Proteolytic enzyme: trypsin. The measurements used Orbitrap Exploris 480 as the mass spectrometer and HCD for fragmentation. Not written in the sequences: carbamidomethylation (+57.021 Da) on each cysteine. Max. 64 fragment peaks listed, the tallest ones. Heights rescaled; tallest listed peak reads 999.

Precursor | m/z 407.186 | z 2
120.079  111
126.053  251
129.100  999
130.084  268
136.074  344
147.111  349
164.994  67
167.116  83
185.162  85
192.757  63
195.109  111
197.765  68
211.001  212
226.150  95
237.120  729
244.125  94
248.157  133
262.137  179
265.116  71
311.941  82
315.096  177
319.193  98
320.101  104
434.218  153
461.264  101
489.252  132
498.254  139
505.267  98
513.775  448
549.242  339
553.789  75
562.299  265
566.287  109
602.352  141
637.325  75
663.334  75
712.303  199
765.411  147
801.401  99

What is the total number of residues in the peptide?
Residue count: 7.

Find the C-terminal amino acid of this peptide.
The residue is lysine (K).

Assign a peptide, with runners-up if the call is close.
1. TYDEASK (confidence 98%)

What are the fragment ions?
147.11 [y1]; 434.22 [y4]; 549.24 [y5]; 712.30 [y6]; 265.12 [b2]; 129.10 [y1-H2O]; 130.08 [y1-NH3]; 237.12 [a2]; 136.07 [imm. Y]

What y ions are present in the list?
y1, y4, y5 and y6.